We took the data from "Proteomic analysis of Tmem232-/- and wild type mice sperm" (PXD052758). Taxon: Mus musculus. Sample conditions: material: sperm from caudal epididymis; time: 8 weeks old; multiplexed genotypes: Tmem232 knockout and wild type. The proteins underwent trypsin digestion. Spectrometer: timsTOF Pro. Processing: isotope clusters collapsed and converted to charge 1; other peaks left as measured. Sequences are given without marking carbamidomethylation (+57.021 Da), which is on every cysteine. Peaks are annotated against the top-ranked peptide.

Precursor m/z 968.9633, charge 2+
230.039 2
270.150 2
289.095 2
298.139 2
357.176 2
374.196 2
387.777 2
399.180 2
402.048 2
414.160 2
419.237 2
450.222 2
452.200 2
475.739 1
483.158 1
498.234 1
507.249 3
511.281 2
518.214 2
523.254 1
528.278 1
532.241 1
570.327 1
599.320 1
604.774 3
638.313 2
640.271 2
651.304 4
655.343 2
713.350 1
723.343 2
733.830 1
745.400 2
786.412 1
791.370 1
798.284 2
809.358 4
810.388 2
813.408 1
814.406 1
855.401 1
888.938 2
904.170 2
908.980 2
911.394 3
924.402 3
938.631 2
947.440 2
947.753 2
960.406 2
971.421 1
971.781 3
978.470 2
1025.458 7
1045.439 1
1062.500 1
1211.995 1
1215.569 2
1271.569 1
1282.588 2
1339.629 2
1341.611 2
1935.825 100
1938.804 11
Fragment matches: y4 (450.222); y5 +G (507.249); y7 +GS (651.304); y10 +N[Deamidated]SA (924.402); y11 +T (1025.458); y14 +GTV (1282.588); y15 +G (1339.629); y18++ +EQL (855.401); b3 +NLE (357.176); b6 +QLG (655.343); b8 +GT (813.408); b12 (1215.569); y9-H2O (791.370); y13-NH3++ (604.774); b6-NH3 (638.313); b8 isotope (814.406)
Best candidate: NLEQLGGTVTN[Deamidated]SAGSGTSSR, probability 95%
Modifications: deamidation on N11
Molecular formula: C76H129N25O34
Calculated mass: 1935.9134 Da
Error: -0.7 ppm
Explained intensity: 16%
Backbone bonds with an ion: 11 of 19
Measured neutral mass: 1935.912 Da